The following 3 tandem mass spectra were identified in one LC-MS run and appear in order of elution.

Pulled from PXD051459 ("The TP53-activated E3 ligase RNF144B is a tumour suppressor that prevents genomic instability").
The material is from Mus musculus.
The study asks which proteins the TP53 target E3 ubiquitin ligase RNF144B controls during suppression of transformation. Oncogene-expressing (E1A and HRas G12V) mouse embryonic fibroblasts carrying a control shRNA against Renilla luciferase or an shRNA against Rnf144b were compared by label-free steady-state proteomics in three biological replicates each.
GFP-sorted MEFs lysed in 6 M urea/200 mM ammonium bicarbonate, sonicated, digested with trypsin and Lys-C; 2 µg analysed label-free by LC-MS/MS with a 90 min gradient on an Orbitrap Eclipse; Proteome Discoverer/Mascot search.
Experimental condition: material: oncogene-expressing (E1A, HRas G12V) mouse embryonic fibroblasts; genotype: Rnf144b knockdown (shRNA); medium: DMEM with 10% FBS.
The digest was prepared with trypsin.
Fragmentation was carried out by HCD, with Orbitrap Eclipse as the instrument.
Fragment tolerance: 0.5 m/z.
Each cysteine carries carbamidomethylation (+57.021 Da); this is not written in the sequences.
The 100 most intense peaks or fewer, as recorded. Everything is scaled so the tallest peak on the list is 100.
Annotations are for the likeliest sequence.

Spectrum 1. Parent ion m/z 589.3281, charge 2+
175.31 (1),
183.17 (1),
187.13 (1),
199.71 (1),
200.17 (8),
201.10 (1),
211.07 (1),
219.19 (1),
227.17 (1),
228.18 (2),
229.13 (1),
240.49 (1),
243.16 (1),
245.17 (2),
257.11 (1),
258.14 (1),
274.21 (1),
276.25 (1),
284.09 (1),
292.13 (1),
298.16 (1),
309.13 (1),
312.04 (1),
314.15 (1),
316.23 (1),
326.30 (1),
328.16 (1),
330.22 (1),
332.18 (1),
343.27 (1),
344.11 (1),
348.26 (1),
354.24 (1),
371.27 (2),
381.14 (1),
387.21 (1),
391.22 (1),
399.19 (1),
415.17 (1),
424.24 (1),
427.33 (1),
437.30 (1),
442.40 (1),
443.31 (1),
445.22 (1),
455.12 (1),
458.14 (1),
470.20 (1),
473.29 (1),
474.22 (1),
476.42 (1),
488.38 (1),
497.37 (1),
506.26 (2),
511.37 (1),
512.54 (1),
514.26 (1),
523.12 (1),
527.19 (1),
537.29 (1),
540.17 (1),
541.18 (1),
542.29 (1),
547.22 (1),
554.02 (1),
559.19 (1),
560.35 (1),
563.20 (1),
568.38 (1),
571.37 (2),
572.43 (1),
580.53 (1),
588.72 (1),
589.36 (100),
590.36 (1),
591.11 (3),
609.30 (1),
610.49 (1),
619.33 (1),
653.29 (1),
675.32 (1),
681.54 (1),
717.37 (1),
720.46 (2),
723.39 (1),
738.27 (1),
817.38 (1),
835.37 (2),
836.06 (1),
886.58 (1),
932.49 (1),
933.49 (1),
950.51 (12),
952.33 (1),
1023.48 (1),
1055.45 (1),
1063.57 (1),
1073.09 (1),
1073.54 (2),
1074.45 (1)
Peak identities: {"175.31": "y1 +R", "497.37": "y5", "610.49": "y6 +L", "723.39": "y7 +L", "886.58": "y8 +Y", "292.13": "b3 +GPH", "455.12": "b4 +Y", "568.38": "b5 +L", "932.49": "b9", "228.18": "y2-H2O", "274.21": "b3-H2O", "427.33": "a4", "933.49": "b9 M+1"}
Suggested sequence: GPHYLLPPGAR [0.85]
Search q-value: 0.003

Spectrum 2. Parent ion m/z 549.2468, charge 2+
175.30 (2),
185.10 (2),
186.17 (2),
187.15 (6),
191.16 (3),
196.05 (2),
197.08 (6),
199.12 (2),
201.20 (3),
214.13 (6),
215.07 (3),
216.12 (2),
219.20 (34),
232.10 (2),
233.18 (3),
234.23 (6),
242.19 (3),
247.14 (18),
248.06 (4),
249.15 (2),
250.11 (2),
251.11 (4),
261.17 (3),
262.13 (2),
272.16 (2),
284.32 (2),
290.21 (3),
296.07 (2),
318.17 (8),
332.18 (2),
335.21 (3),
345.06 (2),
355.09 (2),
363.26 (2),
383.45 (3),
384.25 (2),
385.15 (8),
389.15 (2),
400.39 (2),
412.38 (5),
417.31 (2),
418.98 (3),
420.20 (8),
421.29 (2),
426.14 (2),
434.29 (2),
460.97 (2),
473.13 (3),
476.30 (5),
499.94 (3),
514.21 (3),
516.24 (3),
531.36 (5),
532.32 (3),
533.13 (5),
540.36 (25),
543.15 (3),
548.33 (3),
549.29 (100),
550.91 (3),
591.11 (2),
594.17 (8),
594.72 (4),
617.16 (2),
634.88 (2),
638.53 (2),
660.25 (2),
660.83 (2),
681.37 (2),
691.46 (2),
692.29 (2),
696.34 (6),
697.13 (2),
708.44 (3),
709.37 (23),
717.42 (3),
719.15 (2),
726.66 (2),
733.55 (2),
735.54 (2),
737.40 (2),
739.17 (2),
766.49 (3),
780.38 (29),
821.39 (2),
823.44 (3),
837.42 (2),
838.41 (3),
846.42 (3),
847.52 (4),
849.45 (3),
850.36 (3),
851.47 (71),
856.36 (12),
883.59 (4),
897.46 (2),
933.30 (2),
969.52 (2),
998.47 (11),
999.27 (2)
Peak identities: {"175.30": "y1 +R", "335.21": "y2 +C", "434.29": "y3 +V", "594.17": "y4 +C", "709.37": "y5 +D", "780.38": "y6 +A", "851.47": "y7 +A", "998.47": "y8 +F", "247.14": "b2 +VF", "318.17": "b3 +A", "219.20": "a2", "290.21": "a3", "540.36": "prec-H2O^2", "999.27": "y8 M+1"}
Suggested sequence: VFAADCVCR [0.99]
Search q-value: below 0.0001

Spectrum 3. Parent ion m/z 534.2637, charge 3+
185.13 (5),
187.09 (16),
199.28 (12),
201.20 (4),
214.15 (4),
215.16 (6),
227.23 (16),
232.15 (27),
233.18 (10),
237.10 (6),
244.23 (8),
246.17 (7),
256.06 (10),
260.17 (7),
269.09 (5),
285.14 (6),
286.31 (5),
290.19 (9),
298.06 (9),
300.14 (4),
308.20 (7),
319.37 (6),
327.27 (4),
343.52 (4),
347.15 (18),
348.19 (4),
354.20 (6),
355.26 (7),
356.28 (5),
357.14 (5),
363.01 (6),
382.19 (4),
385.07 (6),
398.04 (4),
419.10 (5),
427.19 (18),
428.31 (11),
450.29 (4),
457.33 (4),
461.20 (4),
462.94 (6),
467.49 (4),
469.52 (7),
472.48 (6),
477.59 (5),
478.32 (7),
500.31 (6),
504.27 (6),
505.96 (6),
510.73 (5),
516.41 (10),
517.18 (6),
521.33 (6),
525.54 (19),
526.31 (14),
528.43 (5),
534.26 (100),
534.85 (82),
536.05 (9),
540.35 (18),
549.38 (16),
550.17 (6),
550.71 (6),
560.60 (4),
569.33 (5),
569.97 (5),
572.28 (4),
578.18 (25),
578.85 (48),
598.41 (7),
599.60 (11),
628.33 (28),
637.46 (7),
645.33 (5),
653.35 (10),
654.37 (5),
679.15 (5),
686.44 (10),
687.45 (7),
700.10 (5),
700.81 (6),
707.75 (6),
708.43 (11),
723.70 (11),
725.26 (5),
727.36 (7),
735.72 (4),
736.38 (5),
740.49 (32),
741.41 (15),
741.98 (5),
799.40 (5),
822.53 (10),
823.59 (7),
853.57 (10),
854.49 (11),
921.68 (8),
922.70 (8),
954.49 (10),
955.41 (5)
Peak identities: {"290.19": "y2 +DR", "427.19": "y3 +H", "540.35": "y4 +L", "653.35": "y5 +L", "740.49": "y6 +S", "853.57": "y7 +L", "954.49": "y8 +T", "521.33": "y9^2 +S", "578.18": "y11^2 +GG", "628.33": "y12^2 +V", "187.09": "b2 +GE", "347.15": "b3 +C", "654.37": "y5 M+1", "741.41": "y6 M+1", "955.41": "y8 M+1"}
Suggested sequence: GECVGGSTLSLLHDR [0.99]
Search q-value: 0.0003